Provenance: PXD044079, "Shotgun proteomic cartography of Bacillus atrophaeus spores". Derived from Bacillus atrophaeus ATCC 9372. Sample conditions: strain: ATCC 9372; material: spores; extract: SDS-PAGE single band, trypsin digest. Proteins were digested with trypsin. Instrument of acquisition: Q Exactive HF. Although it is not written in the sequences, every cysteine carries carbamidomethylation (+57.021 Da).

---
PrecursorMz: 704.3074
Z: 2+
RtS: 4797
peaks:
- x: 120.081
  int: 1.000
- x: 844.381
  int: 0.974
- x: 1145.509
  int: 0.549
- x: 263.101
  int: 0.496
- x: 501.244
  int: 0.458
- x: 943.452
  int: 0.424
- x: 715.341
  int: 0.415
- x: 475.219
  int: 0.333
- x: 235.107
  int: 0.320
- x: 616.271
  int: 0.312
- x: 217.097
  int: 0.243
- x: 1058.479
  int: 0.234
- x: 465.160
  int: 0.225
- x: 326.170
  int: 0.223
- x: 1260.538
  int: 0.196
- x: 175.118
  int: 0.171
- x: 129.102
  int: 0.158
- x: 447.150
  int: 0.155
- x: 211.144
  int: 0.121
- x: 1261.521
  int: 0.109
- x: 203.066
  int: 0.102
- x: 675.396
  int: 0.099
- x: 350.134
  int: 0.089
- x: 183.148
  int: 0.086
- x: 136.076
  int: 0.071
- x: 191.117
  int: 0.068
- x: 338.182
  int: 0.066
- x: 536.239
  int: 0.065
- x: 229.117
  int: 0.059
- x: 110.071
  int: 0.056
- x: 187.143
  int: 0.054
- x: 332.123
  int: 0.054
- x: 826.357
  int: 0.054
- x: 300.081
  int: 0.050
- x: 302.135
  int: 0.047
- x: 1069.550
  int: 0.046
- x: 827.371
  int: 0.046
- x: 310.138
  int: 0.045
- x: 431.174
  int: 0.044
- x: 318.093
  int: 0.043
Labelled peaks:
  120.081 immonium F
  136.076 immonium Y
  175.118 y1
  203.066 internal DS
  229.117 internal VE
  235.107 a2
  263.101 b2
  300.081 internal DSD-H2O
  302.135 internal SDV
  318.093 internal DSD
  332.123 b3-H2O
  338.182 y2
  350.134 b3
  431.174 internal SDVE
  447.150 b4-H2O
  465.160 b4
  501.244 y3
  616.271 y4
  715.341 y5
  844.381 y6
  943.452 y7
  1058.479 y8
  1145.509 y9
  1260.538 y10
Leading candidate: FDSDVEVDYYR (confidence 0.99)
Modified residues: none
Calculated mass: 1406.5990 Da
Share of listed intensity explained: 78%
Bond coverage: 10 of 10
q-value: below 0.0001
Protein's organism: Bacillus atrophaeus